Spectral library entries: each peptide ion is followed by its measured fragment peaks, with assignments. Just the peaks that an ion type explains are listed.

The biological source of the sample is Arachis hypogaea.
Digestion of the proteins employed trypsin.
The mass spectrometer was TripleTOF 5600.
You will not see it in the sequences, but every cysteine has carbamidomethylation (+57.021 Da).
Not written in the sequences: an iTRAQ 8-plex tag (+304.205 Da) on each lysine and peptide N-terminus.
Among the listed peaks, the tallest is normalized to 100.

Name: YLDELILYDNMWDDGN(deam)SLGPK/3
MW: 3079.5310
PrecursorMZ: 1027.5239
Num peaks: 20
136.075 25 immonium Y
159.090 22 immonium W
279.098 13 internal YD
451.315 31 y1
468.275 46 b1
548.366 51 y2
581.359 11 b2
605.383 50 y3
696.388 34 b3
718.464 22 y4
797.433 19 a4
805.503 19 y5
825.437 58 b4
920.540 15 y6
938.513 100 b5
977.564 16 y7
1051.607 46 b6
1164.663 36 b7
1207.593 12 y9
1442.776 11 b9
Probability: 98%

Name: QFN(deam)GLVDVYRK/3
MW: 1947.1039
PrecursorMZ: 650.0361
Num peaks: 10
136.076 30 immonium Y
433.266 51 b1
451.311 100 y1
695.356 57 b3
758.433 27 y10(2+)
865.474 33 b5
869.545 58 y4
1079.552 27 b7
1253.743 68 y8
1368.775 35 y9
Probability: 98%